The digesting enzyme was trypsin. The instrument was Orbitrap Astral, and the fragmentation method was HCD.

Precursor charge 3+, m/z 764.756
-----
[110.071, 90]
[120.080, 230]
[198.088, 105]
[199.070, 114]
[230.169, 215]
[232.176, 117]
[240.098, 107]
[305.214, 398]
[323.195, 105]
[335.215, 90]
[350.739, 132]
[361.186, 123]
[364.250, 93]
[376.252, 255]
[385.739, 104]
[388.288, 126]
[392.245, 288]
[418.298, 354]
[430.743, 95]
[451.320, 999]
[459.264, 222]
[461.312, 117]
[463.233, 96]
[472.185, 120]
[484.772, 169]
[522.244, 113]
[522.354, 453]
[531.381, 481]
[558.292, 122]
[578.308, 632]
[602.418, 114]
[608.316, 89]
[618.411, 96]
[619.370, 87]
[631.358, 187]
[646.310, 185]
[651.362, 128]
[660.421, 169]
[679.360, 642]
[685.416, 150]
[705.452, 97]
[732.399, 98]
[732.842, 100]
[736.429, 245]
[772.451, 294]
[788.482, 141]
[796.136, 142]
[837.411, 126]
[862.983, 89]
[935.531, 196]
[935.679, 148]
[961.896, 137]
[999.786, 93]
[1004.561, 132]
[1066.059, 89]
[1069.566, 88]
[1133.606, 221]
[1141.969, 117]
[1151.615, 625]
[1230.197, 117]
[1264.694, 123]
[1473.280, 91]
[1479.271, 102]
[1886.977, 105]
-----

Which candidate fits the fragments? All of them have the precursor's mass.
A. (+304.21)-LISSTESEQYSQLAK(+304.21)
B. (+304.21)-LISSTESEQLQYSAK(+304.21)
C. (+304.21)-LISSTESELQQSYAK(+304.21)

C = (+304.21)-LISSTESELQQSYAK(+304.21).

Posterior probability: 0.99
Fragment assignments: y1 at 451.320; y2 at 522.354; y3 at 685.416; y4 at 772.451; y9++ at 679.360; b1 at 418.298; b2 at 531.381; b3 at 618.411; b4 at 705.452; b6 at 935.531; b8 at 1151.615; b9 at 1264.694; b5-H2O at 788.482; b7-H2O at 1004.561; b8-H2O at 1133.606; whole tag at 305.214